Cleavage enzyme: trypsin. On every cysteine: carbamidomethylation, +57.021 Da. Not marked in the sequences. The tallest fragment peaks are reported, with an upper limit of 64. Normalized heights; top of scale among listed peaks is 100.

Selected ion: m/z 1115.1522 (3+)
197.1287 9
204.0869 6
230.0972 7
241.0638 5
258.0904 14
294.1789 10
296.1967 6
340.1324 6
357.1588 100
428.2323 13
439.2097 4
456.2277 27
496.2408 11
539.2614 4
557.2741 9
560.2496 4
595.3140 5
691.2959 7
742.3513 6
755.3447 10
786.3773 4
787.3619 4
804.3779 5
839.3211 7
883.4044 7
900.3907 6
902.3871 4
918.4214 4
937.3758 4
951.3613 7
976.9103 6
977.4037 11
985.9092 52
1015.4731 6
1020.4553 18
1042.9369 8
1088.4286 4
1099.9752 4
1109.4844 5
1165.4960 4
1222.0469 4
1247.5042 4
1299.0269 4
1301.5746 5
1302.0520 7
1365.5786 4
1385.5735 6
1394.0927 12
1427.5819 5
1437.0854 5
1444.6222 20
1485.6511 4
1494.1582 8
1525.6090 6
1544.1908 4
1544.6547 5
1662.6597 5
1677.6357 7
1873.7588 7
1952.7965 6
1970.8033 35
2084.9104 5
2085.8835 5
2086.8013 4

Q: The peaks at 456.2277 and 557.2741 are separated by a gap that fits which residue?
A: The gap equals 101.0464 and corresponds to threonine (T), which has a residue mass of 101.0477.

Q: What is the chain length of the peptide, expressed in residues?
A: The peptide is 28 residues long.

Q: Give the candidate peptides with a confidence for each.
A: CPVVTGQCLMLNPPNHCETDHQCVSDFK (99%)

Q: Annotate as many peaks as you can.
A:
294.1789 y2 +FK
496.2408 y4 +SD
595.3140 y5 +V
755.3447 y6 +C
883.4044 y7 +Q
1020.4553 y8 +H
1365.5786 y11 +ETD
1525.6090 y12 +C
1662.6597 y13 +H
1873.7588 y15 +PN
937.3758 y15++
1970.8033 y16 +P
985.9092 y16++
1042.9369 y17++ +N
1301.5746 y21++
1394.0927 y23++ +GQ
1444.6222 y24++ +T
1494.1582 y25++ +V
258.0904 b2 +CP
357.1588 b3 +V
456.2277 b4 +V
557.2741 b5 +T
742.3513 b7 +GQ
902.3871 b8 +C
1015.4731 b9 +L
1952.7965 y16-H2O
976.9103 y16-H2O++
977.4037 y16-NH3++
1385.5735 y23-NH3++
1485.6511 y25-NH3++
539.2614 b5-H2O
1222.0469 b21-H2O++
230.0972 a2
428.2323 a4
1109.4844 p-NH3+++
197.1287 int. PV
296.1967 int. PVV

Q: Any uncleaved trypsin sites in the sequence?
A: None present.

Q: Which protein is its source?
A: Antileukoproteinase (SLPI, M3Z1R4, Mustela putorius), residues 89 to 116.

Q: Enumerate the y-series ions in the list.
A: y2, y4, y5, y6, y7, y8, y11, y12, y13, y15, y16, y17, y21, y23, y24 and y25.